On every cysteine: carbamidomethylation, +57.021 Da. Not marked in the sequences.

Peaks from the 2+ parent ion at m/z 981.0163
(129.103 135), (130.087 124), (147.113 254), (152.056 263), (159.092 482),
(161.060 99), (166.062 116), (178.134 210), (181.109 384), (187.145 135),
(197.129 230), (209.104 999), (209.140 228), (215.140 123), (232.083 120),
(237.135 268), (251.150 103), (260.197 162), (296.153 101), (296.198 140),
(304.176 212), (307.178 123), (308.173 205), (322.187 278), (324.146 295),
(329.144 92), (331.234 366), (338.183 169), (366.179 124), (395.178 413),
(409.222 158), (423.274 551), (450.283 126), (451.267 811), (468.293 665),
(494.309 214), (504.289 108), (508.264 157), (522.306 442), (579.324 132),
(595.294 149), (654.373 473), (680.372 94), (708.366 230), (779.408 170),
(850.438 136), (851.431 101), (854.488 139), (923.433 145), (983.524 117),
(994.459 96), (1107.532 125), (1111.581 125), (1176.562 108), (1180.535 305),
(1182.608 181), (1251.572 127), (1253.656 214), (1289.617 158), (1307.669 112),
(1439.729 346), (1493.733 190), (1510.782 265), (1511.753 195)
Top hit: ITVHAGEAAGAESIWHAIK 0.99
Formula: C88H137N25O26
Explained intensity: 80%
Backbone bonds with an ion: 14 of 18
Protein: Adenosine deaminase (add, B4EVZ1)
Protein's organism: Proteus mirabilis
Annotated peaks: {"129.103": "y1-H2O", "130.087": "y1-NH3", "147.113": "y1", "159.092": "imm W", "181.109": "internal HA-CO", "187.145": "a2", "197.129": "b2-H2O", "209.104": "internal HA", "209.140": "internal VH-CO", "215.140": "b2", "237.135": "internal VH", "260.197": "y2", "296.153": "internal WH-CO", "296.198": "b3-H2O", "308.173": "internal VHA", "322.187": "internal HAI", "324.146": "internal WH", "329.144": "internal AGEA", "331.234": "y3", "338.183": "internal TVH", "409.222": "internal TVHA", "423.274": "a4", "450.283": "y4-H2O", "451.267": "b4", "468.293": "y4", "494.309": "a5", "504.289": "b5-H2O", "508.264": "internal IWHA", "522.306": "b5", "579.324": "b6", "654.373": "y5", "680.372": "a7", "708.366": "b7", "779.408": "b8", "850.438": "b9", "851.431": "b17(2+)", "854.488": "y7", "983.524": "y8", "1107.532": "b12", "1111.581": "y10", "1176.562": "b13-H2O", "1182.608": "y11", "1253.656": "y12", "1307.669": "b14", "1439.729": "y14", "1493.733": "b15", "1510.782": "y15"}

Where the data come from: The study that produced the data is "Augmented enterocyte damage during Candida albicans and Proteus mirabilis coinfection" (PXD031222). The study covers Candida albicans and Proteus mirabilis HI4320. Recorded for this sample: strain: HI4320; medium: KBM cell culture medium; treatment: none (unconditioned medium); time: 5 h. Proteins were subjected to digestion with trypsin. Instrument: Q Exactive HF.